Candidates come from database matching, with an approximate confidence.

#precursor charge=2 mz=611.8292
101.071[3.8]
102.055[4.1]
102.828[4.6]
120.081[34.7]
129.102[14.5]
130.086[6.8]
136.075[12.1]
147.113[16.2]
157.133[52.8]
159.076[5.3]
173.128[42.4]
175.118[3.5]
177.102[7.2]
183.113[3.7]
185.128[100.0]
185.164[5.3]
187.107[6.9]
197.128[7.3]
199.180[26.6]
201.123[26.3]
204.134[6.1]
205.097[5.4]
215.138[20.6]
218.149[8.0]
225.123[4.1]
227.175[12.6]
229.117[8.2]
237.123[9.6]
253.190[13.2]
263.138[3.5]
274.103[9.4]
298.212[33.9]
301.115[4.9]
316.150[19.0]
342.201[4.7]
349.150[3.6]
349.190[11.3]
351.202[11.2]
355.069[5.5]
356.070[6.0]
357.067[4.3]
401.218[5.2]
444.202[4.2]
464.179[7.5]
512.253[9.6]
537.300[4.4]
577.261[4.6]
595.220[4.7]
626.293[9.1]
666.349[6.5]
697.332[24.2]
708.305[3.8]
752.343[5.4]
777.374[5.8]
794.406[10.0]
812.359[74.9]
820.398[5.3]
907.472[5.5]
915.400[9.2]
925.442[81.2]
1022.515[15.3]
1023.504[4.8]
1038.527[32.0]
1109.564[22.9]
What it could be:
1) IAILN(deam)ANYMAK - 99%
PTMs: deamidation on N5
Molecular formula: C55H91N13O16S
Matched intensity: 64%
Backbone bonds with an ion: 10 of 10
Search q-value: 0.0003
From protein: Glycine cleavage system P protein (AXG93_1062s1130, A0A176W5Y8)
Location: 861-871
Organism: Marchantia polymorpha
Residues whose order the peaks leave open: none
Fragment ions: 185.128 is b2; 925.442 is y8; 812.359 is y7; 157.133 is a2; 298.212 is b3; 1038.527 is y9; 199.180 is IL-CO internal; 201.123 is y2-NH3; 697.332 is y6; 1109.564 is y10; 147.113 is y1; 129.102 is y1-H2O; 227.175 is IL internal; 136.075 is immonium Y; 349.190 is y3; 512.253 is y4; 626.293 is y5; 229.117 is LN(deam) internal; 218.149 is y2; 464.179 is N(deam)ANY internal; 130.086 is y1-NH3; 301.115 is N(deam)AN internal; 342.201 is ILN(deam) internal; 349.150 is ANY internal

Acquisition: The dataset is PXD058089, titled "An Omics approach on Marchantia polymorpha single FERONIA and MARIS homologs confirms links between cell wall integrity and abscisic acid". The sample material stems from Marchantia polymorpha. Conditions of this sample: run type: fraction series; material: thallus with rhizoids; pooled conditions: Tak-1, Tak-2, Mpfer-1, Mpmri-1; extract: strong cation exchange fractionation; fraction: SCX fraction 5. Protease used: trypsin. Instrument used: Q Exactive Plus. Fragmentation used: HCD.